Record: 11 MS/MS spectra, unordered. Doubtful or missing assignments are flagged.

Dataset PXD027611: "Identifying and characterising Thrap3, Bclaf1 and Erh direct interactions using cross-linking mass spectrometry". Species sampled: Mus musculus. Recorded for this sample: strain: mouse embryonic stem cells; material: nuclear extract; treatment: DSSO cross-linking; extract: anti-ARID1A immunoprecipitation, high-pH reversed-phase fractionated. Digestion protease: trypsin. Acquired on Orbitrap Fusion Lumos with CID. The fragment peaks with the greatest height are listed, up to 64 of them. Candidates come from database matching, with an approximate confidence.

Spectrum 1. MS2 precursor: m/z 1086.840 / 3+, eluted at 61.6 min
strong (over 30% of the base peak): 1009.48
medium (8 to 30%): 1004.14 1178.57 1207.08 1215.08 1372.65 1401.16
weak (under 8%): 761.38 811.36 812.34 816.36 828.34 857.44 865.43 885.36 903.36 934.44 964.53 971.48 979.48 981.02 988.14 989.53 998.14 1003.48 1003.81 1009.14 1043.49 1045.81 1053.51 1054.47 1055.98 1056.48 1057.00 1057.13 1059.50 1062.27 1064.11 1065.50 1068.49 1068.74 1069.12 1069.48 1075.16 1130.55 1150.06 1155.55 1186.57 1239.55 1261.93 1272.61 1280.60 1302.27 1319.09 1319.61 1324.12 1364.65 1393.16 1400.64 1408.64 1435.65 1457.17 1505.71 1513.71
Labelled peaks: 857.44 is y16 2+; 971.48 is y19 2+; 1178.57 is y23 2+; 1207.08 is y24 2+; 1280.60 is y25 2+; 1324.12 is y26 2+; 1372.65 is y27 2+; 1401.16 is y28 2+; 1513.71 is y30 2+; 1009.48 is y30 3+; 903.36 is b9; 828.34 is b8-H2O; 885.36 is b9-H2O; 1065.50 is precursor-CH4SO 3+
Ranking:
1. MTPQGPSM(+15.99)GPPGYGGNPSVR(+28.03)PGLAQSGMDQSR, probability 25%
2. something unlisted, probability 75%
Precursor neutral mass: 3257.498 Da

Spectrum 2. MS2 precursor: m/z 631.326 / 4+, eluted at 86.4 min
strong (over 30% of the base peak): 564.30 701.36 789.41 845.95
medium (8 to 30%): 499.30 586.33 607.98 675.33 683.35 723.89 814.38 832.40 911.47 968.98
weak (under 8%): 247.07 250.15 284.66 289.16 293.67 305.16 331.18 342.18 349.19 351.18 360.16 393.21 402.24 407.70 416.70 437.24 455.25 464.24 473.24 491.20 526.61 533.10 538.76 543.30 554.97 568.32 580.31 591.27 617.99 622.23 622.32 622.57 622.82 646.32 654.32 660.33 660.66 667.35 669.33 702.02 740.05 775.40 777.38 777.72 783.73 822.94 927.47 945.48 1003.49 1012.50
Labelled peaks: 289.16 is y2; 402.24 is y3; 499.30 is y4; 250.15 is y4 2+; 586.33 is y5; 293.67 is y5 2+; 701.36 is y6; 351.18 is y6 2+; 832.40 is y7; 416.70 is y7 2+; 945.48 is y8; 473.24 is y8 2+; 538.76 is y9 2+; 654.32 is b6; 667.35 is b12 2+; 723.89 is b13 2+; 789.41 is b14 2+; 526.61 is b14 3+; 845.95 is b15 2+; 564.30 is b15 3+; 911.47 is b16 2+; 607.98 is b16 3+; 968.98 is b17 2+; 646.32 is b17 3+; 1012.50 is b18 2+; 675.33 is b18 3+; 568.32 is y5-H2O; 284.66 is y5-H2O 2+; 683.35 is y6-H2O; 342.18 is y6-H2O 2+; 814.38 is y7-H2O; 407.70 is y7-H2O 2+; 927.47 is y8-H2O; 464.24 is y8-H2O 2+; 1003.49 is b18-H2O 2+; 247.07 is int MD; 360.16 is int LMD; 491.20 is int MLMD
Ranking:
1. GEVRPDITHQSLLMLMDSPLNR, probability 90%
Bond coverage: 10 of 21
Taxon: Mus musculus
Precursor neutral mass: 2521.275 Da

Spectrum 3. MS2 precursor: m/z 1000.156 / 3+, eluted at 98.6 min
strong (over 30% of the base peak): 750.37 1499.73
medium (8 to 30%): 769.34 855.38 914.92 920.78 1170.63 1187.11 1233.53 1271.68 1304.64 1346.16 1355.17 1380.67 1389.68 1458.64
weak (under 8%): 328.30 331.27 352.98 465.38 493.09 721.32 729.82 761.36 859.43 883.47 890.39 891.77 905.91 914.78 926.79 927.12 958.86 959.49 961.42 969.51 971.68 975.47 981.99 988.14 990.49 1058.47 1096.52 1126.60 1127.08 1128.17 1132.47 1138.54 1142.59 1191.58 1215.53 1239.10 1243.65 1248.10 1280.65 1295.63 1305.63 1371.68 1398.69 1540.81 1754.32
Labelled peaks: 1170.63 is y11; 1271.68 is y12; 1540.81 is y15; 890.39 is b11; 961.42 is b12; 1132.47 is b15; 1233.53 is b16; 1458.64 is b18; 1499.73 is precursor 2+
Ranking:
1. FGAMGGGGPSAAGGGTPQPTATPTLNQLLTSPS, probability 90%
Bond coverage: 7 of 32
Taxon: Mus musculus
Precursor neutral mass: 2997.446 Da

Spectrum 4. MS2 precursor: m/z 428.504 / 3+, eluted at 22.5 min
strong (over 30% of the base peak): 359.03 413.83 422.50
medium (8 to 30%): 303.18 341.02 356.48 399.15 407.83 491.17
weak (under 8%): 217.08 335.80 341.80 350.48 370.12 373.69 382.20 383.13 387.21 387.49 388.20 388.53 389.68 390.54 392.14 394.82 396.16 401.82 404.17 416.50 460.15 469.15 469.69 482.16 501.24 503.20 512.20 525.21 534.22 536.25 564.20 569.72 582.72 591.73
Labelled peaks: 303.18 is y2; 404.17 is y6 2+; 469.69 is y7 2+; 534.22 is y8 2+; 356.48 is y8 3+; 591.73 is y9 2+; 394.82 is y9 3+; 217.08 is b2; 491.17 is b8 2+; 525.21 is y8-H2O 2+; 582.72 is y9-H2O 2+; 482.16 is b8-H2O 2+; 422.50 is precursor-H2O 3+
Ranking:
1. TDEMLHTDQR + a calcium ion in place of two protons (+37.947 Da) (site open), probability 90%
Taxon: Mus musculus
Precursor neutral mass: 1282.490 Da

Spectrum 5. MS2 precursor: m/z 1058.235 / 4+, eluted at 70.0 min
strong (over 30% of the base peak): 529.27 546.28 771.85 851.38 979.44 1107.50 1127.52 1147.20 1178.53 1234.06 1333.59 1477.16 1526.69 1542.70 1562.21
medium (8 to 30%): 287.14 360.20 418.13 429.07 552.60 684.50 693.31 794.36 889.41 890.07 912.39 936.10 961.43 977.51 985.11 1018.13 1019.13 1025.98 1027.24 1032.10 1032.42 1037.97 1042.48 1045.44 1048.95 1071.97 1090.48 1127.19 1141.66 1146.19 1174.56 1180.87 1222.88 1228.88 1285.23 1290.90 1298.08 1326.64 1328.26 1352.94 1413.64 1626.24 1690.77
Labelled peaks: 360.20 is y3; 546.28 is y4; 693.31 is y5; 794.36 is y6; 851.38 is y7; 979.44 is y8; 1107.50 is y9; 1178.53 is y10; 529.27 is b5; 1526.69 is b15; 1071.97 is b20 2+; 1234.06 is b24 2+; 1298.08 is b25 2+; 1333.59 is b26 2+; 1477.16 is b29 2+; 1562.21 is b31 2+; 1626.24 is b32 2+; 961.43 is y8-H2O; 1090.48 is y9-NH3; 287.14 is int SAQ
Ranking:
1. DRVSAPPGSSAQQNMPPQMM(+31.99)GGPIQASAEVAQQGTM(+15.99)WQGR, probability 20%
2. DRVSAPPGSSAQQNMPPQM(+31.99)MGGPIQASAEVAQQGTM(+15.99)WQGR, probability 15%
3. something unlisted, probability 65%
These differ only in where the modification sits.
Precursor neutral mass: 4228.911 Da

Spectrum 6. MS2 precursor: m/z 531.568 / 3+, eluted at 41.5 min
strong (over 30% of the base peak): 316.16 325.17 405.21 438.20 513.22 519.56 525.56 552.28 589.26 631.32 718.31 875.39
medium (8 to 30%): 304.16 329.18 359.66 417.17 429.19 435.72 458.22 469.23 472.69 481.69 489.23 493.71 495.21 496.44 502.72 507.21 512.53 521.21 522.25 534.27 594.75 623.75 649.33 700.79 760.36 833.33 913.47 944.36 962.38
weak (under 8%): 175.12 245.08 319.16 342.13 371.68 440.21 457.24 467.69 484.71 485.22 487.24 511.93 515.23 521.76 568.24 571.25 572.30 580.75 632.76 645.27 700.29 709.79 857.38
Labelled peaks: 175.12 is y1; 304.16 is y2; 405.21 is y3; 552.28 is y4; 649.33 is y5; 325.17 is y5 2+; 760.36 is y6; 875.39 is y7; 438.20 is y7 2+; 502.72 is y8 2+; 568.24 is y9 2+; 632.76 is y10 2+; 329.18 is b3; 458.22 is b4; 589.26 is b5; 718.31 is b6; 359.66 is b6 2+; 833.33 is b7; 417.17 is b7 2+; 944.36 is b8; 472.69 is b8 2+; 521.21 is b9 2+; 594.75 is b10 2+; 645.27 is b11 2+; 709.79 is b12 2+; 534.27 is y4-H2O; 631.32 is y5-H2O; 316.16 is y5-H2O 2+; 371.68 is y6-H2O 2+; 857.38 is y7-H2O; 429.19 is y7-H2O 2+; 493.71 is y8-H2O 2+; 623.75 is y10-H2O 2+; 440.21 is b4-H2O; 571.25 is b5-H2O; 700.29 is b6-H2O; 700.79 is b12-H2O 2+; 525.56 is precursor-H2O 3+; 245.08 is int ED
Ranking:
1. KAEEMEDE(-18.01)PFTER, probability 65%
2. something unlisted, probability 35%
Precursor neutral mass: 1591.682 Da

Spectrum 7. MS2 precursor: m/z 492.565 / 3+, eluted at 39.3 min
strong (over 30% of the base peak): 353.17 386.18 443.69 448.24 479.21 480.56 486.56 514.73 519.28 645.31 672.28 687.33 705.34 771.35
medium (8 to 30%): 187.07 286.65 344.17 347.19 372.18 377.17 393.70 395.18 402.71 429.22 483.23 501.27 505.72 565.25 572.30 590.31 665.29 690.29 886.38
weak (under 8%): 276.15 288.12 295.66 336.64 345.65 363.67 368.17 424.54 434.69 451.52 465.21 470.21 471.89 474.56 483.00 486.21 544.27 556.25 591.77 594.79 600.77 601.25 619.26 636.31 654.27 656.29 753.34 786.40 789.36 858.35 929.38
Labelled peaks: 276.15 is y2; 347.19 is y3; 448.24 is y4; 519.28 is y5; 590.31 is y6; 295.66 is y6 2+; 687.33 is y7; 344.17 is y7 2+; 786.40 is y8; 393.70 is y8 2+; 429.22 is y9 2+; 544.27 is y11 2+; 594.79 is y12 2+; 645.31 is y13 2+; 187.07 is b2; 288.12 is b3; 619.26 is b6; 690.29 is b7; 789.36 is b8; 886.38 is b9; 501.27 is y5-H2O; 572.30 is y6-H2O; 286.65 is y6-H2O 2+; 636.31 is y13-H2O 2+; 601.25 is b6-H2O; 672.28 is b7-H2O; 771.35 is b8-H2O; 486.56 is precursor-H2O 3+
Ranking:
1. GETTTEAVD(-18.01)AATAEK, probability 85%
2. something unlisted, probability 15%
Bond coverage: 11 of 14
Taxon: Streptococcus sp.
Precursor neutral mass: 1474.673 Da

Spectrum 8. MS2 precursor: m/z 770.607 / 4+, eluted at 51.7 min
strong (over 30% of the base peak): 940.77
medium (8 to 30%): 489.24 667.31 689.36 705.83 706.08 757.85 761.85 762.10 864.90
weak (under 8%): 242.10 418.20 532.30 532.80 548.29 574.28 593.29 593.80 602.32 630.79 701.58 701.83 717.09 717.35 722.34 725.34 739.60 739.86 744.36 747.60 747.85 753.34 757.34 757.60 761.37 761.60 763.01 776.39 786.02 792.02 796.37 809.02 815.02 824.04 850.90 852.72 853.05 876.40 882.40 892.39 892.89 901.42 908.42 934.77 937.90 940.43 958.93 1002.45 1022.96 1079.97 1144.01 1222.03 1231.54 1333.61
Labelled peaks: 418.20 is y3; 489.24 is y4; 602.32 is y5; 689.36 is y6; 776.39 is y7; 1333.61 is y12; 667.31 is y12 2+; 901.42 is y16 2+; 958.93 is y17 2+; 1002.45 is y18 2+; 824.04 is y23 3+; 908.42 is y25 3+; 940.77 is y26 3+; 705.83 is y26 4+; 739.86 is b14 2+; 242.10 is b2-H2O; 630.79 is b12-H2O 2+; 796.37 is b15-H2O 2+; 864.90 is b16-H2O 2+; 1022.96 is b19-NH3 2+; 1079.97 is b20-NH3 2+; 1144.01 is b21-NH3 2+; 706.08 is y26 4+ 13C
Ranking:
1. QMPPRPPSGQSDSIMHPSMNQSSIAQDR, probability 90%
Bond coverage: 13 of 27
Taxon: Mus musculus
Precursor neutral mass: 3078.399 Da

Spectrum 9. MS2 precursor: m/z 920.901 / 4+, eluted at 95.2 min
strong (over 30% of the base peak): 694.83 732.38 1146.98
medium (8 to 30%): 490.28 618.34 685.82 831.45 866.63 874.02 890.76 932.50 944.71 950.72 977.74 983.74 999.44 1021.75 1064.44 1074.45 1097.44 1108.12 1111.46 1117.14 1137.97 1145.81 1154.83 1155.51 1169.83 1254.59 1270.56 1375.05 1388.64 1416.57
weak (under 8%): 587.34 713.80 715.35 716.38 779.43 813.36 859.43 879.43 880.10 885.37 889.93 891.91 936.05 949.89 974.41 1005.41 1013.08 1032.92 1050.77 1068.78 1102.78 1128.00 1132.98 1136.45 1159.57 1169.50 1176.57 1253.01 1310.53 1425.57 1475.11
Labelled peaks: 490.28 is y4; 618.34 is y5; 732.38 is y6; 831.45 is y7; 932.50 is y8; 1176.57 is y10; 1388.64 is y12; 694.83 is y12 2+; 949.89 is y16 2+; 1136.45 is y19 2+; 1013.08 is y25 3+; 1050.77 is y26 3+; 1074.45 is y27 3+; 1117.14 is y28 3+; 1154.83 is y29 3+; 891.91 is b15 2+; 1032.92 is b17 2+; 1097.44 is b18 2+; 1146.98 is b19 2+; 1253.01 is b21 2+; 1310.53 is b22 2+; 1375.05 is b23 2+; 1425.57 is b24 2+; 1475.11 is b25 2+; 715.35 is y6-NH3; 685.82 is y12-H2O 2+; 1005.41 is y17-H2O 2+; 1137.97 is b19-H2O 2+; 1416.57 is b24-H2O 2+
Ranking:
1. AFLQAILEHEEQDEEEDEVPDDETVNQMIAR plus a calcium ion in place of two protons (+37.947 Da), site not determined, probability 90%
Taxon: Mus musculus
Precursor neutral mass: 3679.575 Da

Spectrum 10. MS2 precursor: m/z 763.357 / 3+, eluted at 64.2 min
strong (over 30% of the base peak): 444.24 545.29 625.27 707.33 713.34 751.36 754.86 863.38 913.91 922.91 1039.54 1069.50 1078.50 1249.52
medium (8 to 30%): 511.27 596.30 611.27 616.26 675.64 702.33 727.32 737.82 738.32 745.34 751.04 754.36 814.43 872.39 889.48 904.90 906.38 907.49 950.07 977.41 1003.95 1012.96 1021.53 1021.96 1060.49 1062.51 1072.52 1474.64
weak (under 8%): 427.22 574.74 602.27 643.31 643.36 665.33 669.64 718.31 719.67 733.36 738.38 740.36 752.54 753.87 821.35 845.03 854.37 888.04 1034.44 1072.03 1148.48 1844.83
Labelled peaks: 444.24 is y4; 545.29 is y5; 814.43 is y8; 1039.54 is y10; 906.38 is b11; 977.41 is b12; 1034.44 is b13; 1148.48 is b15; 1249.52 is b16; 1474.64 is b18; 1844.83 is b22; 427.22 is y4-NH3; 1021.53 is y10-H2O; 596.30 is int PQPTAT
Ranking:
1. FGAM(+15.99)GGGGPSAAGGGTPQPTATPTLN, probability 90%
Bond coverage: 8 of 25
Taxon: Mus musculus
Precursor neutral mass: 2287.049 Da

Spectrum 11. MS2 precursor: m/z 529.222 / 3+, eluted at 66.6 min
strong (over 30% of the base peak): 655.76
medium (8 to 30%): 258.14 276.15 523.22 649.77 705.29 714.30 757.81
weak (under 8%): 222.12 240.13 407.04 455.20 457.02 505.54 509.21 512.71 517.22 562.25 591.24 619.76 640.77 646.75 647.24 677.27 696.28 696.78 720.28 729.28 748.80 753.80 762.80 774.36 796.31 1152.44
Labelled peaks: 276.15 is y2; 562.25 is y5; 677.27 is y6; 649.77 is y11 2+; 714.30 is y12 2+; 757.81 is y13 2+; 505.54 is y13 3+; 796.31 is b7; 258.14 is y2-H2O; 591.24 is y10-H2O 2+; 640.77 is y11-H2O 2+; 705.29 is y12-H2O 2+; 748.80 is y13-H2O 2+; 523.22 is precursor-H2O 3+
Ranking:
1. ASEVEEILDGNDEK and a calcium ion in place of two protons (+37.947 Da), position not fixed by the fragments, probability 90%
Taxon: Mus musculus
Precursor neutral mass: 1584.644 Da